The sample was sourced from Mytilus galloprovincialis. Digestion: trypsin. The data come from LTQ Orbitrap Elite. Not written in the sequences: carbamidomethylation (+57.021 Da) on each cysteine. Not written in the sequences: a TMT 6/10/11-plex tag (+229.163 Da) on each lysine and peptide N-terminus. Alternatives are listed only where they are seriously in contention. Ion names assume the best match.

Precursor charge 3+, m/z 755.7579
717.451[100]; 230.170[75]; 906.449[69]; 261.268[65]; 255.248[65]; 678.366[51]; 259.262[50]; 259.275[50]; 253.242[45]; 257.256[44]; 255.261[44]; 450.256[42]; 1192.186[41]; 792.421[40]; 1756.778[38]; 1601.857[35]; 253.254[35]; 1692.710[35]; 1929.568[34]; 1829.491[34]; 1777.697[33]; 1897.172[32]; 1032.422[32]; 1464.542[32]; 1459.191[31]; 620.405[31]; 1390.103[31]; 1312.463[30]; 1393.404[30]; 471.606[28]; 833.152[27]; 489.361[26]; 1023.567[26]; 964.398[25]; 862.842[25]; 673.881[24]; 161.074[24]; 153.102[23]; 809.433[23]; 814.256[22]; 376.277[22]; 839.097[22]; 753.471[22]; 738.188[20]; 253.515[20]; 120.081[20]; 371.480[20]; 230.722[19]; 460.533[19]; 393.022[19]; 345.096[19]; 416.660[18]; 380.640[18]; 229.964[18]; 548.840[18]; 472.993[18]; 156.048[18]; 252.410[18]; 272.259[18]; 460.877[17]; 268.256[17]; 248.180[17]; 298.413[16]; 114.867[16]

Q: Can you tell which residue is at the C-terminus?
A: The residue is lysine (K).

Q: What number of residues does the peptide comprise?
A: Residue count: 16.

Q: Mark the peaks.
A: 230.170 [whole tag]; 376.277 [y1]; 450.256 [b2]; 489.361 [y2]; 620.405 [y3]; 678.366 [b4]; 717.451 [y4]; 792.421 [b5]; 906.449 [b6]

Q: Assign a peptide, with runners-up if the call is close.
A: GYIDNNLTDSLLPMIK (confidence 0.99)

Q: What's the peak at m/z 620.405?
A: Ion: y3. m/z: 620.405. Corresponds to the last 3 residues (MIK), charge 1+.

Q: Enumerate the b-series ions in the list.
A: b2, b4, b5 and b6.